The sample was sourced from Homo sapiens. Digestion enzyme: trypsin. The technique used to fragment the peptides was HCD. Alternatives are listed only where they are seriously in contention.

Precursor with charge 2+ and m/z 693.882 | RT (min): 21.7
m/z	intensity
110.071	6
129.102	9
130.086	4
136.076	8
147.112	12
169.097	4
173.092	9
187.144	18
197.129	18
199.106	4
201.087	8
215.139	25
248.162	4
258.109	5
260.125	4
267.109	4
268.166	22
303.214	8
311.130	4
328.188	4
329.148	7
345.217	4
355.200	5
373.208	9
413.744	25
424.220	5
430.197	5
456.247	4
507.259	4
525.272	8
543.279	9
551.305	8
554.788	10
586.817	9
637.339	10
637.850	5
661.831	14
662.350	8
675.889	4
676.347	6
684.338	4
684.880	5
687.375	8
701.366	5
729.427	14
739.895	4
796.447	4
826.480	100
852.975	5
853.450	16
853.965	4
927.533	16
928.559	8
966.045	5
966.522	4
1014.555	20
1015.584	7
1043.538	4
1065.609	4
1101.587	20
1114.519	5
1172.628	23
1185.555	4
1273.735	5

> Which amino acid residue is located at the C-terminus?
K, lysine.

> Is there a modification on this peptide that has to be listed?
None to report.

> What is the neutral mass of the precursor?
1385.749 Da, found by subtracting 1.00728 from the m/z and multiplying the difference by 2.

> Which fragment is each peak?
129.102 y1-H2O
130.086 y1-NH3
147.112 y1
173.092 int TA
187.144 a2
197.129 b2-H2O
199.106 int TP
215.139 b2
260.125 int TAS
268.166 b3-H2O
303.214 y2
355.200 b4-H2O
373.208 b4
413.744 y7 2+
543.279 b6-H2O
551.305 y10 2+
586.817 y11 2+
637.339 y12 2+
684.880 precursor-H2O 2+
729.427 y6
826.480 y7
927.533 y8
1014.555 y9
1101.587 y10
1172.628 y11

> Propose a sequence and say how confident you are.
LTASSTPPTLDRK, probability 0.99

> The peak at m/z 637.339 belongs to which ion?
m/z 637.339, ion y12 2+, the last 12 residues (TASSTPPTLDRK), charge 2+.